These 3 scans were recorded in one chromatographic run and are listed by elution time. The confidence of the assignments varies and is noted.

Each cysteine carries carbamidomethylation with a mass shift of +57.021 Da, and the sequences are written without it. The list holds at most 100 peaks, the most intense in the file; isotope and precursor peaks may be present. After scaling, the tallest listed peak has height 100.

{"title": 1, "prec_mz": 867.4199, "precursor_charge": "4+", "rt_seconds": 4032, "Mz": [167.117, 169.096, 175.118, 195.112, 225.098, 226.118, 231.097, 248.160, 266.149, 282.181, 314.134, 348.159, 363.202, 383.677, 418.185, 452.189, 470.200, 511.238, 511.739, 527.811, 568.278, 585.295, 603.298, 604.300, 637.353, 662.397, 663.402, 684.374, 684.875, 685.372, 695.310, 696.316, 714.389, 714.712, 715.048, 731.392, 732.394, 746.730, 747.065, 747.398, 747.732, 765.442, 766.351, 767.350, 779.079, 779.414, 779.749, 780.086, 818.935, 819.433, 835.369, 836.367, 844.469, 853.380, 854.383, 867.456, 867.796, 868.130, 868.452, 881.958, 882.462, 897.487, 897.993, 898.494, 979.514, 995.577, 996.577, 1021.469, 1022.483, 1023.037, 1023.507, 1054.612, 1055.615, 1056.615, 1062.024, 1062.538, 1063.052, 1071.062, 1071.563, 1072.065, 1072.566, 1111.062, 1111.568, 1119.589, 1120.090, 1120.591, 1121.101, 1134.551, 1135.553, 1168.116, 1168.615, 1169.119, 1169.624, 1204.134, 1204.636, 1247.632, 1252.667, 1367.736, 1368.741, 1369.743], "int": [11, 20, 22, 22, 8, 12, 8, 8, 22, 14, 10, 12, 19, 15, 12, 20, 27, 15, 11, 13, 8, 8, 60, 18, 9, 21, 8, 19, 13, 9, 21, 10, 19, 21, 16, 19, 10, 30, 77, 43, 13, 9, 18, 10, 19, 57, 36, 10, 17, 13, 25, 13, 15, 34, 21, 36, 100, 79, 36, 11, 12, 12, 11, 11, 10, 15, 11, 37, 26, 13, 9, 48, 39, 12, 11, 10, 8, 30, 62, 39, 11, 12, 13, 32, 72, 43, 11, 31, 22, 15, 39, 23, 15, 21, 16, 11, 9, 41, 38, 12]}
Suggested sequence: HSGTSPQASPALLTEEGS[Phospho]PTAPTDPILKPEETK, secure, 98%
Fragment assignments: 603.298 y5, 1054.612 y9, 1367.736 y12, 1055.615 y9+i, 1368.741 y12+i, 1021.469 b11, 853.380 b9, 1134.551 b12, 470.200 b5, 835.369 b9-H2O, 1135.553 b12+i, 854.383 b9+i, 695.310 b7, 452.189 b5-H2O, 684.374 y12²⁺, 731.392 y6, 766.351 b8, 604.300 y5+i, 818.935 y15²⁺, 383.677 b8²⁺, 844.469 y7, 511.238 b11²⁺, 282.181 internal PAL, 527.811 y9²⁺, 819.433 y15²⁺+i, 684.875 y12²⁺+i, 836.367 b9-H2O+i, 1369.743 y12+2i, 348.159 b7²⁺, 882.462 y17-H3PO4²⁺+i, 418.185 b9-H2O²⁺, 1056.615 y9+2i, 881.958 y17-H3PO4²⁺, 1247.632 b13, 511.739 b11²⁺+i, 767.350 b8+i, 696.316 b7+i, 314.134 internal PTD, 732.394 y6+i, 637.353 internal PTDPIL, 685.372 y12²⁺+2i, 1252.667 y11-H2O, 248.160 y2, 225.098 b2

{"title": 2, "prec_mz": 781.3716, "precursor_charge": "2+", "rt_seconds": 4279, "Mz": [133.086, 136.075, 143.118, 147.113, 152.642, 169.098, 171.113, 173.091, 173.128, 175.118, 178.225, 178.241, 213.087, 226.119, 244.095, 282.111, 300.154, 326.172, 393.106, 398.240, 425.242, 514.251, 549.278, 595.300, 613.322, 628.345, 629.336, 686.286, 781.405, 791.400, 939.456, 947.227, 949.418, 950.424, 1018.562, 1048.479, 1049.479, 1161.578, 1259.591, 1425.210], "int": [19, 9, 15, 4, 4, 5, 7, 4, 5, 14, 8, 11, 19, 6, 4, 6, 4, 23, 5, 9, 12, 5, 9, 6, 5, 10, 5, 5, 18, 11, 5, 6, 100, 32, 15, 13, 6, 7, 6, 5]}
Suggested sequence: TSPDLVPMGDWTSR, probable, 90%
Fragment assignments: 949.418 y8, 950.424 y8+i, 326.172 internal PDL, 213.087 internal PD, 175.118 y1, 1048.479 y9, 425.242 internal PDLV, 549.278 y4, 1161.578 y10, 1049.479 y9+i, 1259.591 y11-NH3, 595.300 b6-H2O, 613.322 b6, 514.251 b5

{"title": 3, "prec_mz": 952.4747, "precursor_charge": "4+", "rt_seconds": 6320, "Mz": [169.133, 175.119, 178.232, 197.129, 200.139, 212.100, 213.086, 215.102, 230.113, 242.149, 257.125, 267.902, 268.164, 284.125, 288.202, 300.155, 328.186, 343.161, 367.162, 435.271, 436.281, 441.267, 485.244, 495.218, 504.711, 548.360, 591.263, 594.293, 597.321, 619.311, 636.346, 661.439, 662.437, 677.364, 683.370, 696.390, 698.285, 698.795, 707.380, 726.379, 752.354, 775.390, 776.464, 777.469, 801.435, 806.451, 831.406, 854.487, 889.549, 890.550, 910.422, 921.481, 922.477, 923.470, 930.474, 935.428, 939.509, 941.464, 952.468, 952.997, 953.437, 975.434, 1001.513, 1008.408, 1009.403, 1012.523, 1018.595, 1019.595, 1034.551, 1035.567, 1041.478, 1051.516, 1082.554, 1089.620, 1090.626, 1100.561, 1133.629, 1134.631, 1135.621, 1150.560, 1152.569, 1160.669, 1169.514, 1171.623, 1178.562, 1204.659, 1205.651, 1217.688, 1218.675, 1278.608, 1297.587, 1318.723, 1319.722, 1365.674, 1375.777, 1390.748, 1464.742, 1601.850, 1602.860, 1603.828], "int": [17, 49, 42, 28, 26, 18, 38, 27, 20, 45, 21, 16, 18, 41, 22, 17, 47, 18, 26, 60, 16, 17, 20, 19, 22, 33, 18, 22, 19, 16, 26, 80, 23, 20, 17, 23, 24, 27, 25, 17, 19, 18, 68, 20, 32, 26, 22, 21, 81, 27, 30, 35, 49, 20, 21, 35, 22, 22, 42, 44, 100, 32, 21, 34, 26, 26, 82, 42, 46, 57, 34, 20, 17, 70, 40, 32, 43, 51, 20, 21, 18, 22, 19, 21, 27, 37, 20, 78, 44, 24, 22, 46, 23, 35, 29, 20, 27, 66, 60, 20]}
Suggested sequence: PVAATNS[Phospho]ESAMQQVLDNLGSLPNATGAAELDLIFLR, uncertain, 45%; alternatively PVAAT[Phospho]NSESAMQQVLDNLGSLPNATGAAELDLIFLR, uncertain, 45%; alternatively PVAATNSES[Phospho]AMQQVLDNLGSLPNATGAAELDLIFLR, outside chance, 5%
Same sequence; the site is what is uncertain.
Fragment assignments, taking the likeliest candidate: 1018.595 y8, 889.549 y7, 661.439 y5, 1217.688 y11, 1089.620 y9, 776.464 y6, 435.271 y3, 175.119 y1, 328.186 internal VLD, 1318.723 y12, 1034.551 y20-NH3²⁺, 242.149 internal VAA, 952.468 precursor⁴⁺, 1019.595 y8+i, 1090.626 y9+i, 1041.478 b11-H3PO4, 1008.408 b10, 548.360 y4, 910.422 b10-H3PO4, 197.129 b2, 890.550 y7+i, 1319.722 y12+i, 662.437 y5+i, 288.202 y2, 1160.669 y10, 1297.587 b13-H3PO4, 777.469 y6+i, 230.113 internal ATG, 752.354 b8-H3PO4, 1169.514 b12-H3PO4, 343.161 internal LDN, 268.164 b3, 169.133 a2

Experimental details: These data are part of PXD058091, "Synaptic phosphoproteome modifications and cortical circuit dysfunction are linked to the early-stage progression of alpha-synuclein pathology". The sample was sourced from Mus musculus. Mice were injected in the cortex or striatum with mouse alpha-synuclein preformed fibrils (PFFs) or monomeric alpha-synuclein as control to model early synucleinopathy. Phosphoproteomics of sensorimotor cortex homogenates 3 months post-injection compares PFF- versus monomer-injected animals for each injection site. The sample: strain: C57; material: sensorimotor cortex homogenate; treatment: alpha-synuclein preformed fibrils; time: 3 months post-injection; extract: phosphopeptide enrichment (PolyMAC). Proteins were subjected to digestion with trypsin. The mass spectrometer used was Orbitrap Fusion Lumos, with HCD as the fragmentation method.